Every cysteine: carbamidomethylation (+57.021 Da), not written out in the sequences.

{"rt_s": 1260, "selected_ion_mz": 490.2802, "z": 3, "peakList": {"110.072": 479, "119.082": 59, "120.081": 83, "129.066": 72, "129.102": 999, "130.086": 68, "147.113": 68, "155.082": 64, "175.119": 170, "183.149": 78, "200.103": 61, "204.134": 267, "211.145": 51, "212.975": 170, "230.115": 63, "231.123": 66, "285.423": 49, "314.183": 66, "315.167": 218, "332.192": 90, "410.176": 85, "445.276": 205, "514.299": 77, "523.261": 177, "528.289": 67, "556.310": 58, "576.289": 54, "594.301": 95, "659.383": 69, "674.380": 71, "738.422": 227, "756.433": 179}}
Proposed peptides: {"KAGVTGAQPSVQAVR": "90%"}
Mass error: +2.0 ppm; Intensity explained: 16%; Order not shown by the fragments: K1-G6, A7-Q8, S10-V14
Explained peaks:
| m/z | ion |
|---|---|
| 175.119 | y1 |
| 659.383 | y6 |
| 756.433 | y7 |
| 514.299 | b6 |
| 738.422 | y7-H2O |
Likely co-fragmented peptide: TGGHGIAQATQLQGK/3 at m/z 489.59, with y1 147.113, y2 204.134, y3 332.192, b5 410.176, y4 445.276, b6 523.261, b7 594.301, y6 674.380

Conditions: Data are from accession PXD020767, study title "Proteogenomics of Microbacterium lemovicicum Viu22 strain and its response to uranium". Sample source (organism): Microbacterium sp. LEw-1055. Sample details: strain: Viu22. Cleavage enzyme: trypsin. Instrument: Q Exactive HF.